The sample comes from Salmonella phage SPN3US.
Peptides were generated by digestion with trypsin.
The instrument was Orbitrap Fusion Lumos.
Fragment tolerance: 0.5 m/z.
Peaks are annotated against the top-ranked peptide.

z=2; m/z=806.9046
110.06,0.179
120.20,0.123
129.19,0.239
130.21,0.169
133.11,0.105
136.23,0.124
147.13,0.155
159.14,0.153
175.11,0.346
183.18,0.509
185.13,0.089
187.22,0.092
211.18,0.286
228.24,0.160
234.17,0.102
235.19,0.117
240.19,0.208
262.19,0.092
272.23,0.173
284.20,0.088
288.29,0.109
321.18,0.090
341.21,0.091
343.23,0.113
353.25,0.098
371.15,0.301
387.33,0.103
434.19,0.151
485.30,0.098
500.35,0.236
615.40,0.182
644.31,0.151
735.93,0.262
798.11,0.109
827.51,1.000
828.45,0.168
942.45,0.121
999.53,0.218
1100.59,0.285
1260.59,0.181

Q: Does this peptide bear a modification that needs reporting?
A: Yes, the following: carbamidomethylation on C5.

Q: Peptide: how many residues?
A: Its length is 15 residues.

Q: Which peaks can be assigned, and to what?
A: 175.11 = y1 +R, 288.29 = y2 +L, 387.33 = y3 +V, 500.35 = y4 +L, 615.40 = y5 +D, 827.51 = y7 +PD, 942.45 = y8 +D, 999.53 = y9 +G, 1100.59 = y10 +T, 1260.59 = y11 +C[Carbamidomethyl], 735.93 = y13++ +PL, 240.19 = b3 +AAP, 353.25 = b4 +L, 485.30 = a5, 798.11 = parent-H2O++, 828.45 = y7 13C

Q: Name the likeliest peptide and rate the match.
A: AAPLC[Carbamidomethyl]TGDPDDLVLR (prob. 99%)

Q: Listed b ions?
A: b3 and b4.